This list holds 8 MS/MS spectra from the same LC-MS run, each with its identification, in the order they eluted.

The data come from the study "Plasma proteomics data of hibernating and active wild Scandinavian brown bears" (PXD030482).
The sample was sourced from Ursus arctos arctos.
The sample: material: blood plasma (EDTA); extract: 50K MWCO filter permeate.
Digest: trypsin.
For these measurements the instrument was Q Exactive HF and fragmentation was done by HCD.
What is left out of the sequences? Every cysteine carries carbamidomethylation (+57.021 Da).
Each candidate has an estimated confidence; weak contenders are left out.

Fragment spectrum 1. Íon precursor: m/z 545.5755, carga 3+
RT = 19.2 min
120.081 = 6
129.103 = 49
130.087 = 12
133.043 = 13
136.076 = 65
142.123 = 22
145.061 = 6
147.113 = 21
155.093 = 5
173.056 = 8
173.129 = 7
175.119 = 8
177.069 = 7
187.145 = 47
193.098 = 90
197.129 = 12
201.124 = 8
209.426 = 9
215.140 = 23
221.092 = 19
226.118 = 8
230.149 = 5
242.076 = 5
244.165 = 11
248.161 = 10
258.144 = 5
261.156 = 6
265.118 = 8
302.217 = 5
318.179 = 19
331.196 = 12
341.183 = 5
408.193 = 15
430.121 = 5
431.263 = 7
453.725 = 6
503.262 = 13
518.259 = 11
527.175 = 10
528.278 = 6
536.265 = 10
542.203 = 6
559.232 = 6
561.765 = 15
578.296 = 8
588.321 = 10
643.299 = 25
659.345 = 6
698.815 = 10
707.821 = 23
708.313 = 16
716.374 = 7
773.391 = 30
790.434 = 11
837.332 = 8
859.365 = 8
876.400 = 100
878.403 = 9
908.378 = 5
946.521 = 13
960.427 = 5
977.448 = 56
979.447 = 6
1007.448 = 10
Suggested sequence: GYEYTDRGDAVCTK
How sure: confident
Fragment assignments: 129.103 (y1-H2O+), 130.087 (y1-NH3+), 133.043 (imm(C(cam))), 136.076 (imm(Y)), 147.113 (y1+), 193.098 (a2+), 221.092 (b2+), 230.149 (y2-H2O+), 248.161 (y2+), 408.193 (y3+), 453.725 (y8++), 561.765 (y10++), 578.296 (y5+), 643.299 (y11++), 698.815 (y12-H2O++), 707.821 (y12++)

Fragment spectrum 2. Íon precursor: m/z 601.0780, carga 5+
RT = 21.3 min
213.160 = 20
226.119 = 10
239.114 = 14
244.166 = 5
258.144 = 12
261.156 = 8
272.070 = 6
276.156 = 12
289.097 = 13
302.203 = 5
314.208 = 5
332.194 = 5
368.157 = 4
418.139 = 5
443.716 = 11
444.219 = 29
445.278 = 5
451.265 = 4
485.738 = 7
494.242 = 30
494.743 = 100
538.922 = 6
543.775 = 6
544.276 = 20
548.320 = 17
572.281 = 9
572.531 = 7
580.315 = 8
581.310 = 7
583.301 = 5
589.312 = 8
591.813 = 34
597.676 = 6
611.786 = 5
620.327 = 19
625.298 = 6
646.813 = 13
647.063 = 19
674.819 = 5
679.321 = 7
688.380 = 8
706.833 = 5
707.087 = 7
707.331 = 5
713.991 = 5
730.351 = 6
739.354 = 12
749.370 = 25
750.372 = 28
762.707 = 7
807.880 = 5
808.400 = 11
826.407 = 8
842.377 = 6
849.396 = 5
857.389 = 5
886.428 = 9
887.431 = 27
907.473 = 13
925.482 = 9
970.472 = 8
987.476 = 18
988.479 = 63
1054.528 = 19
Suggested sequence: CQEPCRDTVQIHDITGKDCQDIANK
How sure: probable
Protein: Fibrinogen gamma chain (FGG, A0A452RFM3)
Fragment assignments: 261.156 (y2+), 272.070 (b2-NH3+), 289.097 (b2+), 332.194 (y3+), 418.139 (b3+), 445.278 (y4+), 538.922 (y14+++), 597.676 (prec-NH3^5), 625.298 (y11++), 730.351 (y13-H2O++), 739.354 (y13++), 807.880 (y14++)

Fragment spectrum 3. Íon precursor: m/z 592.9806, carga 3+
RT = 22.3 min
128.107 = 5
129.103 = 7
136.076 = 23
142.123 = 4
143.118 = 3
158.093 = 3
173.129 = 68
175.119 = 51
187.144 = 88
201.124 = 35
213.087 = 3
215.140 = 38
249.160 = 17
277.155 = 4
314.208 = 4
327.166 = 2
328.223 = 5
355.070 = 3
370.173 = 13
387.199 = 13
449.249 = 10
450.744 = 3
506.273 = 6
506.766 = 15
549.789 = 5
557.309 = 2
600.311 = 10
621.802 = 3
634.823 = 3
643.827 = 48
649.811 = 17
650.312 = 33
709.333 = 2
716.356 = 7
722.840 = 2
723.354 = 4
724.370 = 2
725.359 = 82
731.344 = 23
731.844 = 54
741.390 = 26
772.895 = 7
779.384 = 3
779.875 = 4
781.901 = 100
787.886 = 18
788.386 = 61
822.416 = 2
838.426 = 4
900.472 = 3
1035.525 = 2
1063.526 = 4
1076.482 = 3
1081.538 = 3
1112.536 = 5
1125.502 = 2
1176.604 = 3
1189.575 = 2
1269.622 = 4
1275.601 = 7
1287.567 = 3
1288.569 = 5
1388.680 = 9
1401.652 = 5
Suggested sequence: TIIYSTSNRPSGIPDR
How sure: confident
Protein: Ig-like domain-containing protein (A0A452RJL6)
Fragment assignments: 136.076 (imm(Y)), 158.093 (y1-NH3+), 175.119 (y1+), 187.144 (a2+), 213.087 (int. PD), 215.140 (b2+), 249.160 (int. IY-CO), 277.155 (int. IY), 328.223 (b3+), 370.173 (y3-NH3+), 387.199 (y3+), 449.249 (y8++), 506.273 (y9++), 549.789 (y10++), 557.309 (y5+), 600.311 (y11++), 634.823 (y12-H2O++), 643.827 (y12++), 716.356 (y13-H2O++), 724.370 (y7-NH3+), 725.359 (y13++), 741.390 (y7+), 772.895 (y14-H2O++), 781.901 (y14++), 1081.538 (y10-NH3+), 1269.622 (y12-NH3+)

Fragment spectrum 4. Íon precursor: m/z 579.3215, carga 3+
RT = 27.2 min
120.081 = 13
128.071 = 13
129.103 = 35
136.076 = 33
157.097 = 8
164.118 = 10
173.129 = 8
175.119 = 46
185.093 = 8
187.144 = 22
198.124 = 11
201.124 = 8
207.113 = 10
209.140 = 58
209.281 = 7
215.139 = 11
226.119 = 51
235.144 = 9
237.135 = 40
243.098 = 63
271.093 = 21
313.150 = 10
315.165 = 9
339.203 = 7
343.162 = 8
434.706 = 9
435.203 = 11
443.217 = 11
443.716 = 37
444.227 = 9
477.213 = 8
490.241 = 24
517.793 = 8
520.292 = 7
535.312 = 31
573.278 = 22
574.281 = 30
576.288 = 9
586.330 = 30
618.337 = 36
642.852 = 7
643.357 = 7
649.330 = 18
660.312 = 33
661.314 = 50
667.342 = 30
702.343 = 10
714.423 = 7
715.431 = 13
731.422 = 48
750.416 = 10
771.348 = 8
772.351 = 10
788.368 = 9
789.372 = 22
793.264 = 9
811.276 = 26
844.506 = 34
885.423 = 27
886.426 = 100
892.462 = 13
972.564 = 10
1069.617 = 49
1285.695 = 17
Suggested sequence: HVTLSEPQIIKWER
How sure: confident
Protein: Beta-2-microglobulin (B2M, A0A452RW07)
Fragment assignments: 175.119 (y1+), 209.140 (a2+), 237.135 (b2+), 339.203 (int. PQI), 444.227 (int. KWE), 490.241 (y3+), 520.292 (b5-H2O+), 535.312 (y8++), 618.337 (y4+), 649.330 (b6-H2O+), 667.342 (b6+), 731.422 (y5+), 750.416 (y12++), 844.506 (y6+), 892.462 (b8+), 972.564 (y7+), 1069.617 (y8+), 1285.695 (y10+)

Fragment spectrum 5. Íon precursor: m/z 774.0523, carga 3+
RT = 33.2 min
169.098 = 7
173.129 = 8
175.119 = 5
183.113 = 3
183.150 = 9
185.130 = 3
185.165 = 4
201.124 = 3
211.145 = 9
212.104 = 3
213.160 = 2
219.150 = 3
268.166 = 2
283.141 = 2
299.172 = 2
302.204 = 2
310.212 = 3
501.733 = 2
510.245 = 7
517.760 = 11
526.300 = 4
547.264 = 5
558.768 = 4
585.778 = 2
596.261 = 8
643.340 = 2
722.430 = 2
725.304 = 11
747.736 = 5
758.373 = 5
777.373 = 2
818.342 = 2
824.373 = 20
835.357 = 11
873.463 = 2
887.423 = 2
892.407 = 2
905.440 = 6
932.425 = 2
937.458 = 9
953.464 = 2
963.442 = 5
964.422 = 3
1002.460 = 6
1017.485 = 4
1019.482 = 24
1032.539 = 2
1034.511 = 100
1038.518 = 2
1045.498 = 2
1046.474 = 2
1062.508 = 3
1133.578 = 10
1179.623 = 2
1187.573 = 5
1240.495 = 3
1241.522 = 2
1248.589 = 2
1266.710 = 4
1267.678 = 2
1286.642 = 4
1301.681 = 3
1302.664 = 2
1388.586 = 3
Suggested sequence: ALSKDQDFNPAVPLVENFCR
How sure: confident
Fragment assignments: 169.098 (int. PA), 173.129 (int. LS-CO), 175.119 (y1+), 183.113 (int. LS-H2O), 183.150 (int. PL-CO), 185.130 (b2+), 185.165 (int. LV-CO), 201.124 (int. LS), 211.145 (int. PL), 212.104 (int. NP), 213.160 (int. LV), 268.166 (int. PAV), 283.141 (int. NPA), 310.212 (int. VPL), 501.733 (b9-NH3++), 510.245 (b9++), 517.760 (y8++), 558.768 (b10++), 585.778 (b11-NH3++), 596.261 (y4+), 643.340 (b6+), 725.304 (y5+), 758.373 (b7+), 824.373 (y6+), 887.423 (b8-H2O+), 905.440 (b8+), 937.458 (y7+), 1002.460 (b9-NH3+), 1017.485 (y8-NH3+), 1019.482 (b9+), 1034.511 (y8+), 1133.578 (y9+), 1187.573 (b11+), 1286.642 (b12+), 1301.681 (y11+)

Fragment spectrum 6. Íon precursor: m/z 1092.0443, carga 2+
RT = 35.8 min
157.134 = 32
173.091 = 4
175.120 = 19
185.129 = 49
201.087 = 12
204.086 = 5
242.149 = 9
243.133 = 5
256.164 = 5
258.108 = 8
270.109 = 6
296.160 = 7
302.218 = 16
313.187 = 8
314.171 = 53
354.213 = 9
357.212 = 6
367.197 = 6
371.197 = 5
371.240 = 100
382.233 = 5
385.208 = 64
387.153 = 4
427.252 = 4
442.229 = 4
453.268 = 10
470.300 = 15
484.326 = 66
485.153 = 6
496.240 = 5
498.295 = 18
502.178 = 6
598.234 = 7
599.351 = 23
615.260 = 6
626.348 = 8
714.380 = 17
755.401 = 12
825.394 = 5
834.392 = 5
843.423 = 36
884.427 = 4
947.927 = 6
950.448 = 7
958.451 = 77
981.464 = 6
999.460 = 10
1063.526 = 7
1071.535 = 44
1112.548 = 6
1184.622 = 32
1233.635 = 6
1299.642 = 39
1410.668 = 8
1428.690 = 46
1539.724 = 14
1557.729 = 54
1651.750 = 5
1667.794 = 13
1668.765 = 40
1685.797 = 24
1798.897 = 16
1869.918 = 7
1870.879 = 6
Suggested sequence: ALEALQEEDLIDEDDIPVR
How sure: confident
Fragment assignments: 157.134 (a2+), 173.091 (int. EA-CO), 175.120 (y1+), 185.129 (b2+), 201.087 (int. EA), 242.149 (int. LQ), 243.133 (int. LE), 258.108 (int. QE), 296.160 (b3-H2O+), 313.187 (int. ALQ), 314.171 (b3+), 354.213 (y3-NH3+), 357.212 (a4+), 367.197 (b4-H2O+), 371.240 (y3+), 385.208 (b4+), 387.153 (int. QEE), 442.229 (int. EALQ), 470.300 (a5+), 484.326 (y4+), 498.295 (b5+), 502.178 (int. QEED), 599.351 (y5+), 626.348 (b6+), 714.380 (y6+), 755.401 (b7+), 834.392 (y14-H2O++), 843.423 (y7+), 884.427 (b8+), 958.451 (y8+), 981.464 (b9-H2O+), 999.460 (b9+), 1071.535 (y9+), 1112.548 (b10+), 1184.622 (y10+), 1299.642 (y11+), 1410.668 (y12-H2O+), 1428.690 (y12+), 1539.724 (y13-H2O+), 1557.729 (y13+), 1667.794 (y14-H2O+), 1668.765 (y14-NH3+), 1685.797 (y14+), 1798.897 (y15+), 1869.918 (y16+)

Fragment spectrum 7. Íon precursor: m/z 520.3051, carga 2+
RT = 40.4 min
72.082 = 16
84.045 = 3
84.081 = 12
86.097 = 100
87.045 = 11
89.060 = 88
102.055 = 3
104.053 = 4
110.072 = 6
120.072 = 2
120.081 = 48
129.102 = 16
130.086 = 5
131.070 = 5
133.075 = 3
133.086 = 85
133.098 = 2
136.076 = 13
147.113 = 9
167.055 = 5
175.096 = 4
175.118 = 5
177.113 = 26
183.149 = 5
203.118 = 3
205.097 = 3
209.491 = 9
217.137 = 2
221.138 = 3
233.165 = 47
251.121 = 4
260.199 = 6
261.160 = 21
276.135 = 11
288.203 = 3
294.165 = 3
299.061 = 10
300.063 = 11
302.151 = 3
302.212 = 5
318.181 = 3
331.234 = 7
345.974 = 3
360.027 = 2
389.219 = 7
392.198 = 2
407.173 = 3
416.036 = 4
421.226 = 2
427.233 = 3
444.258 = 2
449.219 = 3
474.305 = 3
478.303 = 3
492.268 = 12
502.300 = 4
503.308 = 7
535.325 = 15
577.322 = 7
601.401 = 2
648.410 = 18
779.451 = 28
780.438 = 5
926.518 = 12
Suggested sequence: IFMLGFALK
How sure: confident
Protein: Alpha-1-acid glycoprotein (LOC123788105, A0A452RVK8)
Fragment assignments: 84.081 (imm(K-NH3)), 86.097 (imm(L/I)), 104.053 (imm(M)), 120.081 (imm(F)), 129.102 (y1-H2O+), 130.086 (y1-NH3+), 147.113 (y1+), 205.097 (int. GF), 233.165 (a2+), 260.199 (y2+), 261.160 (b2+), 276.135 (int. GFA), 302.151 (int. MLG), 318.181 (int. LGF), 331.234 (y3+), 389.219 (int. LGFA), 392.198 (b3+), 449.219 (int. FMLG), 478.303 (y4+), 535.325 (y5+), 648.410 (y6+), 779.451 (y7+), 926.518 (y8+)

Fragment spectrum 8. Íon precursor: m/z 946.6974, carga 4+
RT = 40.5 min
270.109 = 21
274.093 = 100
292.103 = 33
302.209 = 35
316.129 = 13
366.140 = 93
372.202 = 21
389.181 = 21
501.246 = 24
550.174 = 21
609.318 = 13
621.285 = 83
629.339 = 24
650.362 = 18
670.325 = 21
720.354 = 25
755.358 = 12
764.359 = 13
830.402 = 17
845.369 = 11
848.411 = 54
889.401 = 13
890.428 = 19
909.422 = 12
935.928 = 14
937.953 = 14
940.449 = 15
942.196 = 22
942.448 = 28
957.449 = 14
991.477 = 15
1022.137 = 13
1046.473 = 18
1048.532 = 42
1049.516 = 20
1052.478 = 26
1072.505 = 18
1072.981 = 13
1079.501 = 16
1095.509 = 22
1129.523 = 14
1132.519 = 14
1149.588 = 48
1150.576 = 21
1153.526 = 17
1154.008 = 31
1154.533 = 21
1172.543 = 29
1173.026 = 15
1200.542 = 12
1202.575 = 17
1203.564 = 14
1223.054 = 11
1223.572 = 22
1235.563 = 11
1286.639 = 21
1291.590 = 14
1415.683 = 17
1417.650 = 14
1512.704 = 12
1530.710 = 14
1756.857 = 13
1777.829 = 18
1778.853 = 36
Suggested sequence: GKWEKPFEAEHTSVEDFHVDEHTTVQVPMMSR
How sure: confident
Fragment assignments: 316.129 (int. WE), 372.202 (b3+), 501.246 (b4+), 621.285 (y5+), 629.339 (b5+), 670.325 (b11++), 720.354 (y6+), 755.358 (b13-H2O++), 764.359 (b13++), 830.402 (y7-H2O+), 848.411 (y7+), 935.928 (b16++), 942.196 (prec-H2O++++), 942.448 (prec-NH3++++), 957.449 (y16++), 1022.137 (b26+++), 1048.532 (y9+), 1052.478 (y27+++), 1079.501 (y18++), 1149.588 (y10+), 1172.543 (y20++), 1202.575 (b10+), 1223.054 (y21++), 1286.639 (y11+), 1291.590 (y22++), 1415.683 (y12+), 1512.704 (y13-H2O+), 1530.710 (y13+)